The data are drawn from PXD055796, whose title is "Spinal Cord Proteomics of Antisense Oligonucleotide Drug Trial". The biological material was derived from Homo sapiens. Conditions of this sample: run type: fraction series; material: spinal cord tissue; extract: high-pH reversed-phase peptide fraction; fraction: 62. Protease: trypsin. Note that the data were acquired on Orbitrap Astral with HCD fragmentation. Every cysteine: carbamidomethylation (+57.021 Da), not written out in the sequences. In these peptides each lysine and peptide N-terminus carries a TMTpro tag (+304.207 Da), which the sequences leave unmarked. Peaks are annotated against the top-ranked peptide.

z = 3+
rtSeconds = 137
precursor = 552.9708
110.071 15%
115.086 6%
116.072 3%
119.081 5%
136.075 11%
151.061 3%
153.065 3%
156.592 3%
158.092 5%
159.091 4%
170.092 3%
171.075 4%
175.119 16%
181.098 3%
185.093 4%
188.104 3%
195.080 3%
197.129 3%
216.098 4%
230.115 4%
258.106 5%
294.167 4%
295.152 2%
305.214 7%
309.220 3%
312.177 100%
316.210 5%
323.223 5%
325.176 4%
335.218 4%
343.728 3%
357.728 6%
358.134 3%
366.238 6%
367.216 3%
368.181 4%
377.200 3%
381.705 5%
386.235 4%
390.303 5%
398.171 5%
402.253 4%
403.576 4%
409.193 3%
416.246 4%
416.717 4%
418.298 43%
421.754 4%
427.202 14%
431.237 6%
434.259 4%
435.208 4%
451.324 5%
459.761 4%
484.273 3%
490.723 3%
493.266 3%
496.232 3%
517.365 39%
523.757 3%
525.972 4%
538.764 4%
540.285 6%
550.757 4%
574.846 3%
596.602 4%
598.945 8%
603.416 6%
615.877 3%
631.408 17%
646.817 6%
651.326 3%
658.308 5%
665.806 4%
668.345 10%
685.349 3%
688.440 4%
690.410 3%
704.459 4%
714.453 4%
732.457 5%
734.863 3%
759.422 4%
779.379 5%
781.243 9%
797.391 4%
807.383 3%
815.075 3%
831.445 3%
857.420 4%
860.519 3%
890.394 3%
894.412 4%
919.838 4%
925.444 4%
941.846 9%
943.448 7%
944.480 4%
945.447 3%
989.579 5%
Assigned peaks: 110.071 imm. H, 156.592 y2²⁺, 158.092 y1-NH3, 175.119 y1, 188.104 int NT-CO, 216.098 int NT, 230.115 int TQ, 258.106 int QE, 294.167 y2-H2O, 295.152 y2-NH3, 305.214 intact tag, 312.177 y2, 390.303 a1, 409.193 y3-H2O, 418.298 b1, 427.202 y3, 517.365 b2, 540.285 y4, 603.416 a3, 631.408 b3, 651.326 y5-NH3, 668.345 y5, 704.459 a4, 714.453 b4-H2O, 732.457 b4, 779.379 y6-H2O, 797.391 y6, 860.519 b5, 925.444 y7
ID: IVNTQEQLN(+0.98)HR
How sure: 99%
Competing matches: none in contention
Modifications: deamidation on N9
Formula: C64[13C]7H118N20[15N]2O23
Error: -0.6 ppm
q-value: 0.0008
Protein: Spectrin beta chain, non-erythrocytic 2 (SPTBN2, O15020)
Location: 929-939
Protein's organism: Homo sapiens
Neutral mass: 1655.891 Da